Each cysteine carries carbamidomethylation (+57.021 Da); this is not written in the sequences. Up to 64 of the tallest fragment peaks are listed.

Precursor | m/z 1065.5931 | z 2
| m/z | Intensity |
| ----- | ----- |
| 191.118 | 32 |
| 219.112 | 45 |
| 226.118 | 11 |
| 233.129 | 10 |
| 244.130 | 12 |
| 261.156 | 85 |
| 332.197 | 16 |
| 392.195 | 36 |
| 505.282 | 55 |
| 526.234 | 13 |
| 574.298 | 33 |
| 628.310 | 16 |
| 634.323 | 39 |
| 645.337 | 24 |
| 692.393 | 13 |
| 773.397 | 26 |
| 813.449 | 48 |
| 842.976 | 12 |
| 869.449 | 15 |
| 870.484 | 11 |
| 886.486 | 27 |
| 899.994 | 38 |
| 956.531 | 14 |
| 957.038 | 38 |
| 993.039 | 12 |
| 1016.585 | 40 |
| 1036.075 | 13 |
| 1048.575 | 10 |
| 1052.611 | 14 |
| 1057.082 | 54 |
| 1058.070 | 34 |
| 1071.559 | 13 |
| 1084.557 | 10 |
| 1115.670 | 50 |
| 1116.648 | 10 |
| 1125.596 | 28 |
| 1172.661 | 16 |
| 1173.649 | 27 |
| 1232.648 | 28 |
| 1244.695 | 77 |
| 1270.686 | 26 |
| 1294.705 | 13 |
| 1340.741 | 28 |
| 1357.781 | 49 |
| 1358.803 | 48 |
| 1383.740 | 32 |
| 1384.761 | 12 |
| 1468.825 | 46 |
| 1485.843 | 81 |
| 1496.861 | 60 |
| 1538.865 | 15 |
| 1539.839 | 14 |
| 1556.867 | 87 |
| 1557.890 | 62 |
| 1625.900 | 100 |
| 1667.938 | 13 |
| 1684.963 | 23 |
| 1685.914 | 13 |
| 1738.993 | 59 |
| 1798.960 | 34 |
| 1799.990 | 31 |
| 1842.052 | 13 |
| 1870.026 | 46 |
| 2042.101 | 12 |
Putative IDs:
1) AFLNQAQIEVRLLELMNK, 0.99
Modifications: none | Monoisotopic mass: 2129.1667 Da | Precursor mass error: +2.3 ppm | Intensity explained: 74% | Cleavages seen: 15 of 17 | Protein match: Dual specificity tyrosine-phosphorylation-regulated kinase 1A (DYRK1A, Q13627) | Organism: Homo sapiens | Precursor neutral mass: 2129.172 Da | Residues the ladder does not order: A1-F2, N17-K18
Peak labels:
* 1625.900 = b14
* 1556.867 = y13
* 261.156 = y2
* 1485.843 = y12
* 1244.695 = y10
* 1496.861 = b13
* 1738.993 = b15
* 505.282 = y4
* 1057.082 = parent-NH3++
* 1115.670 = y9
* 1357.781 = y11
* 813.449 = b14++
* 1870.026 = b16
* 1468.825 = y12-NH3
* 219.112 = b2
* 1016.585 = y8
* 634.323 = y5
* 899.994 = y15++
* 392.195 = y3
* 1798.960 = y15
* 574.298 = b5
* 191.118 = a2
* 1340.741 = y11-NH3
* 886.486 = b8
* 1270.686 = b11
* 773.397 = b7
* 645.337 = b6
* 1684.963 = y14
* 332.197 = b3
* 628.310 = b6-NH3
* 869.449 = b8-NH3
* 1538.865 = y13-H2O
* 1539.839 = y13-NH3
* 956.531 = y16++
* 692.393 = b12++
* 1667.938 = y14-NH3
* 244.130 = y2-NH3
* 842.976 = y14++
* 2042.101 = y17-NH3

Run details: Biological source: Homo sapiens. Sample conditions: strain: U2OS; treatment: untreated; time: 0 h; extract: His10-SUMO-2 conjugate purification (denaturing). Protease: trypsin. MS2 fragmentation method: HCD.